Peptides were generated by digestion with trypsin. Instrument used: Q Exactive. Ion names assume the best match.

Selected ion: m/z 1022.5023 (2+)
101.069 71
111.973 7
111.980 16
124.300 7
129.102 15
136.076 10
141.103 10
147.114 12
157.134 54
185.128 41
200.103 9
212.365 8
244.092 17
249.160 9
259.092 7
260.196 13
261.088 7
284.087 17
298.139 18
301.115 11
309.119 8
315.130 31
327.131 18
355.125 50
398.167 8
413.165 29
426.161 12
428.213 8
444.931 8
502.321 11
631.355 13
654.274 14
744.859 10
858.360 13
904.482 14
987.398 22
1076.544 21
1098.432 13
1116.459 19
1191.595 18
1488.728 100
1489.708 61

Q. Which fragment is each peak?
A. 147.114 (y1), 260.196 (y2), 502.321 (y4), 631.355 (y5), 904.482 (y7), 1191.595 (y10), 1488.728 (y13), 744.859 (y13(2+)), 185.128 (b2), 428.213 (b4), 129.102 (y1-H2O), 157.134 (a2), 244.092 (internal-DGA), 298.139 (internal-PAE), 301.115 (internal-QDG), 413.165 (internal-PAED)

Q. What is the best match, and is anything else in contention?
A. ALQDGAPAEDTAC[Carbamidomethyl]IEELLK
How sure: high, 99%
Next best: none found

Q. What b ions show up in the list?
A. b2 and b4.

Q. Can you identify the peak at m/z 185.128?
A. What appears at m/z 185.128 is b2, namely the first 2 residues (AL), charge 1+.

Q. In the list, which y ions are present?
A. y1, y2, y4, y5, y7, y10 and y13.